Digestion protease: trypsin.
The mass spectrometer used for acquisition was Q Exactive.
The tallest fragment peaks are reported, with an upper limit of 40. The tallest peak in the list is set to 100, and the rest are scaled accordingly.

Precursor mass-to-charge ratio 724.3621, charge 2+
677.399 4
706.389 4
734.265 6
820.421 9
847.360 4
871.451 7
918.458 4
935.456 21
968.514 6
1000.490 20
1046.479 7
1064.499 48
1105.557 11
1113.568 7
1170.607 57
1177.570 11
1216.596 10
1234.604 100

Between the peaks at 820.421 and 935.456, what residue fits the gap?
A gap of 115.035 fits aspartate (D), residue mass 115.027.

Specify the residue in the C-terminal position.
Lysine (K).

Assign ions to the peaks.
y6 706.389, y7 +N 820.421, y8 +D 935.456, y9 +E 1064.499, y10 +I 1177.570, y11 +G 1234.604, y8-CH4SO 871.451, y9-H2O 1046.479, y11-CH4SO 1170.607, y11-H2O 1216.596

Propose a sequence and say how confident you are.
1) NVGIEDNM[Oxidation]DLIAK, 0.99

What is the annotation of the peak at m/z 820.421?
m/z 820.421 is due to y7, that is, the last 7 residues (NMDLIAK), charge 1+.